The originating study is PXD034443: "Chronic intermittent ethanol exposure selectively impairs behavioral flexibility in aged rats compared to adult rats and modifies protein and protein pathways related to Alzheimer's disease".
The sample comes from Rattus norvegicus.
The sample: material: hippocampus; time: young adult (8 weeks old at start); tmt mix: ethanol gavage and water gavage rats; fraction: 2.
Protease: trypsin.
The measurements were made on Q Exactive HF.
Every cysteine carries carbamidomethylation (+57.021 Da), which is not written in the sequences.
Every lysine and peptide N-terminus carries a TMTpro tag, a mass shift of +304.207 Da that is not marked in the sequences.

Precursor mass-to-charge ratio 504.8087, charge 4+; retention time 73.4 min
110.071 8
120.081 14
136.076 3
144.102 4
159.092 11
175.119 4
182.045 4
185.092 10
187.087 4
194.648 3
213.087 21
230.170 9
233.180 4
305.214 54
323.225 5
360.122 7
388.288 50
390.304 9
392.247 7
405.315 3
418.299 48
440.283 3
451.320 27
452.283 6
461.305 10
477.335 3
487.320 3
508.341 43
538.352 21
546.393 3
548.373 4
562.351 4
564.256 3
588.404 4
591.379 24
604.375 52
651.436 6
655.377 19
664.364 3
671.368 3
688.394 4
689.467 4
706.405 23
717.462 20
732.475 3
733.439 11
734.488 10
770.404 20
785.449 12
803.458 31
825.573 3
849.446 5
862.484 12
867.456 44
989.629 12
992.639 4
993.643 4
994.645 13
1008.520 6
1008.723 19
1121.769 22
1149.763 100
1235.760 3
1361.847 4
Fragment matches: y(1) +K (451.32); y(2) +G (508.34); y(3) +M[+15.9949] (655.38); y(4) +D (770.40); y(5) +P (867.46); b(1) +L (418.30); b(2) +W (604.38); b(3) +L (717.46); b(4) +K (1149.76); b(6) +PD (1361.85); y(3)-CH4SO (591.38); y(4)-CH4SO (706.41); y(5)-CH4SO (803.46); y(5)-H2O (849.45); y(6)-CH4SO (1235.76); a(1) (390.30); a(3) (689.47); a(4) (1121.77); internal PD-CO (185.09); internal PD (213.09); internal PDM[+15.9949] (360.12); internal LK (546.39); internal WLK (732.48); imm W (159.09); whole tag (305.21)
Call: LWLKPDM[+15.9949]GK [near certain]
Molecular formula: C75[13C]21H157N15[15N]6O22S | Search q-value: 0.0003 | Source protein: Rabphilin-3A (Rph3a, P47709) | Observed mass: 2015.206 Da | Stretches of unproven order: none